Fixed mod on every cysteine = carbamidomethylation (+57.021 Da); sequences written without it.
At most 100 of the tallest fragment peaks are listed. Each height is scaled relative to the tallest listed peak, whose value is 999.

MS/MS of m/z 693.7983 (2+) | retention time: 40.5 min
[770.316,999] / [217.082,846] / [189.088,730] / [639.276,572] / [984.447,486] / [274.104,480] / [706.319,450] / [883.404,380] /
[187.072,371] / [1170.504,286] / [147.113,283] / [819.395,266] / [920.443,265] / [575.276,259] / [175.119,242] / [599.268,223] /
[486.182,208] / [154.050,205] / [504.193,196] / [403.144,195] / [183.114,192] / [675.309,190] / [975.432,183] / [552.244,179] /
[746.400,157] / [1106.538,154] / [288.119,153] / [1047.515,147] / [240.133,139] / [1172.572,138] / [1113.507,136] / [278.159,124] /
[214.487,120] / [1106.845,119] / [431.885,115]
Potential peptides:
1) SEGETIMSSNM(+15.99)GK [high, 99%]
Formula: C53H91N15O24S2 | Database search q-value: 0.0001 | From protein: Coatomer subunit delta (Arcn1, Q66H80) | Species: Rattus norvegicus | Precursor neutral mass: 1385.582 Da
Assignments: y1 (147.113) | EG internal (187.072) | a2 (189.088) | b2 (217.082) | b3 (274.104) | GET internal (288.119) | b4 (403.144) | b5-H2O (486.182) | b5 (504.193) | y5 (552.244) | y6-CH4SO (575.276) | b6-H2O (599.268) | y6 (639.276) | y7-CH4SO (706.319) | y7 (770.316) | y8 (883.404) | y9-CH4SO (920.443) | y9 (984.447) | y11 (1170.504)

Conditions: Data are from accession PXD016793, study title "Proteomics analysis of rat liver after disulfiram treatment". This sample is of Rattus norvegicus origin. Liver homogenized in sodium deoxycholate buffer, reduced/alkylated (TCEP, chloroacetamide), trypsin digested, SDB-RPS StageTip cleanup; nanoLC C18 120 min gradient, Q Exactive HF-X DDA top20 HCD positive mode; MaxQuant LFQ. The sample: strain: Sprague-Dawley; material: liver; treatment: disulfiram; dose: 100 mg/kg body weight; medium: standard diet; time: 12 weeks. Proteins were subjected to digestion with trypsin. The fragmentation method was HCD.